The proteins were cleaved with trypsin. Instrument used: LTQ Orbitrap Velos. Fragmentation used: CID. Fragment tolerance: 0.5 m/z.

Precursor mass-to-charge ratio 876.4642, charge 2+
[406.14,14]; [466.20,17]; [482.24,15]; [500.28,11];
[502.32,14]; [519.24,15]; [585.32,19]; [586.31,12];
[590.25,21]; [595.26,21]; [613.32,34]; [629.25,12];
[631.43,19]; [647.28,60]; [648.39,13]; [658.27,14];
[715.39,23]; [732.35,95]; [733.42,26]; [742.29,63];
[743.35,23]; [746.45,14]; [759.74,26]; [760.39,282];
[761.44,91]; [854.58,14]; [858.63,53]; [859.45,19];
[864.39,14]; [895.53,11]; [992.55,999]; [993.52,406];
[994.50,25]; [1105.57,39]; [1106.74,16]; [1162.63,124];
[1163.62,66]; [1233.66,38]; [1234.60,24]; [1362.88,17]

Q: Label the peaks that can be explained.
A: [(502.32, "y4"), (732.35, "y6 +TE"), (992.55, "y8 +PY"), (1105.57, "y9 +I"), (1162.63, "y10 +G"), (1233.66, "y11 +A"), (519.24, "b4"), (590.25, "b5 +A"), (647.28, "b6 +G"), (760.39, "b7 +I"), (613.32, "y5-H2O"), (715.39, "y6-NH3"), (629.25, "b6-H2O"), (742.29, "b7-H2O"), (648.39, "b6 M+1"), (733.42, "y6 M+1"), (761.44, "b7 M+1"), (993.52, "y8 M+1"), (1106.74, "y9 M+1"), (1163.62, "y10 M+1"), (1234.60, "y11 M+1")]

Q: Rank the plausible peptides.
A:
1. LFEEAGIPYTELITR, 0.99

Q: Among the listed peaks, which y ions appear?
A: y4, y6, y8, y9, y10 and y11.